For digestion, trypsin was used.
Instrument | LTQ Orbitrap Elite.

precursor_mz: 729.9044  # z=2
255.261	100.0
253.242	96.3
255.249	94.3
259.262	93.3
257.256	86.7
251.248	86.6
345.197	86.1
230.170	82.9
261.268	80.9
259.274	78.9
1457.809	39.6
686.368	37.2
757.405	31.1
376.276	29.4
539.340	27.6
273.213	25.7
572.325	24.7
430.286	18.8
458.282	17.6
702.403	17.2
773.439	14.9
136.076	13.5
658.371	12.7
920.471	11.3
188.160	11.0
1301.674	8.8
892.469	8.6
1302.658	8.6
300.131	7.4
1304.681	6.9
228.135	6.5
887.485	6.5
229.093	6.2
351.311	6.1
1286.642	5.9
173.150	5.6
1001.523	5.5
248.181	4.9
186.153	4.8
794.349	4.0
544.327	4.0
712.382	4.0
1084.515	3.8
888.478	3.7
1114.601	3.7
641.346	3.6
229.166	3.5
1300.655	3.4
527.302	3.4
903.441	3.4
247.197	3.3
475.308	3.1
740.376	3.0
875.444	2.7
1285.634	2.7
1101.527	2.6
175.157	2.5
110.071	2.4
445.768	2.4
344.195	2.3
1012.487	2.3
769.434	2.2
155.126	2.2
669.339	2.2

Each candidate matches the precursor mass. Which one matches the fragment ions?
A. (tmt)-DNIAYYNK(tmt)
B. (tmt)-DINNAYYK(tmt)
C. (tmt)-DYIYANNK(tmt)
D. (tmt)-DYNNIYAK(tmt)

B, peptide (tmt)-DINNAYYK(tmt).

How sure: 99%
Interpreted peaks: {"imm Y": 136.076, "intact tag": 230.170, "internal-NNA": 300.131, "b1": 345.197, "y1": 376.276, "a2": 430.286, "b2": 458.282, "y2": 539.340, "a3": 544.327, "b3": 572.325, "a4": 658.371, "b4-NH3": 669.339, "b4": 686.368, "y3": 702.403, "b5-NH3": 740.376, "b5": 757.405, "y4": 773.439, "y5": 887.485, "a6": 892.469, "b6-NH3": 903.441, "b6": 920.471, "y6": 1001.523, "y7": 1114.601}